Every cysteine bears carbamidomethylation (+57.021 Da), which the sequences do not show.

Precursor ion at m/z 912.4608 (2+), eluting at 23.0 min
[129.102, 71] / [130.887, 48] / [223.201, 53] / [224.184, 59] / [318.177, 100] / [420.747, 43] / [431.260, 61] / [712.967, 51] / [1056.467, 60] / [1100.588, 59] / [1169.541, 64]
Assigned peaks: y3+ +GNK 318.177, y4+ +L 431.260, y11+ 1100.588, b11+ 1056.467, b12+ +I 1169.541, y1-H2O+ 129.102
Candidate peptides: {"ASIEEGHGGAFISHLGNK": 0.90}
Elemental formula: C79H122N24O26
Calculated mass: 1822.8962 Da
Share of listed intensity explained: 62%
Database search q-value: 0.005
Source protein: Short chain dehydrogenase (SMACR_01191, A0A8S8ZXZ9)
Position in protein: 252-269
Taxon: Sordaria macrospora
Order taken from the database: A1-H7, G8-F11, S13-H14, G16-K18

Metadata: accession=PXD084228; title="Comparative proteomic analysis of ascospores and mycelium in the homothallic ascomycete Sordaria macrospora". In terms of species, the sample is from Sordaria macrospora. Experimental condition: genotype: wild type; medium: SWG medium. The digest was prepared with trypsin. Instrument: Q Exactive HF (fragmentation by HCD).